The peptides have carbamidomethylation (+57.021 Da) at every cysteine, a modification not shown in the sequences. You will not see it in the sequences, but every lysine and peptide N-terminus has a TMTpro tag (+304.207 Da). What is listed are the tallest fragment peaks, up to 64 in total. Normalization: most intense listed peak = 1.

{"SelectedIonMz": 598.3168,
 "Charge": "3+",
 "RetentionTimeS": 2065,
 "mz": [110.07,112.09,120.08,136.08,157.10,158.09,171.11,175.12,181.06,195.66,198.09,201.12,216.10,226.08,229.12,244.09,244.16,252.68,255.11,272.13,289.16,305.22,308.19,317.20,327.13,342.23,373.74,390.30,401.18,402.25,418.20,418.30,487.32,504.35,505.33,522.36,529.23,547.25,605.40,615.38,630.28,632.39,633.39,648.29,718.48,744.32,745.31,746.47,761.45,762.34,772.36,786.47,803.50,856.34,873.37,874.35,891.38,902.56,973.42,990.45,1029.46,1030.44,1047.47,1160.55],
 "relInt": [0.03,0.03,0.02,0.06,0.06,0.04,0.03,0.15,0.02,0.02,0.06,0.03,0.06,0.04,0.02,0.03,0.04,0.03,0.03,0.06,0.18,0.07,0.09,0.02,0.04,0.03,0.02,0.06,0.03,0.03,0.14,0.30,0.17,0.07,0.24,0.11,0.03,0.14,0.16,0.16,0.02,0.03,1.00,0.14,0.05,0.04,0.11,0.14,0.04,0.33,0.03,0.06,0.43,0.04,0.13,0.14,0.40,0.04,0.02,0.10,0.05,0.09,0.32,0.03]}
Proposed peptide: LSQIGVENTEENR (confident)
PTMs: only the fixed ones; Formula: C68[13C]7H126N20[15N]2O28; Share of listed intensity explained: 88%; Bonds covered: 12 of 12; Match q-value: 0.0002; Protein match: Fructose-bisphosphate aldolase C (ALDOC, P09972); Position in protein: 44-56; Neutral mass: 1791.929 Da
Peaks accounted for: 175.12 y1 | 289.16 y2 | 418.20 y3 | 547.25 y4 | 648.29 y5 | 762.34 y6 | 891.38 y7 | 990.45 y8 | 1047.47 y9 | 1160.55 y10 | 418.30 b1 | 505.33 b2 | 633.39 b3 | 746.47 b4 | 803.50 b5 | 902.56 b6 | 158.09 y1-NH3 | 272.13 y2-NH3 | 401.18 y3-NH3 | 529.23 y4-H2O | 630.28 y5-H2O | 744.32 y6-H2O | 745.31 y6-NH3 | 873.37 y7-H2O | 874.35 y7-NH3 | 973.42 y8-NH3 | 1029.46 y9-H2O | 1030.44 y9-NH3 | 487.32 b2-H2O | 615.38 b3-H2O | 786.47 b5-NH3 | 390.30 a1 | 605.40 a3 | 718.48 a4 | 157.10 internal-GV | 171.11 internal-IG | 198.09 internal-SQ-H2O | 201.12 internal-VE-CO | 216.10 internal-SQ | 226.08 internal-EN-H2O | 229.12 internal-VE | 244.09 internal-EN | 112.09 imm. R-NH3 | 305.22 whole tag

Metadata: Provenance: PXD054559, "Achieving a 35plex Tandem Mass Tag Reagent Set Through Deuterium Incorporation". The biological source of the sample is Homo sapiens. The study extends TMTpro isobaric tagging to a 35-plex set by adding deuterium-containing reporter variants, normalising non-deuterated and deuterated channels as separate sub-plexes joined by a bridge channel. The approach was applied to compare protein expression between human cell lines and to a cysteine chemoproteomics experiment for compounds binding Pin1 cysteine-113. Recorded for this sample: material: cells. The sample was digested using trypsin. Which fragmentation method? HCD.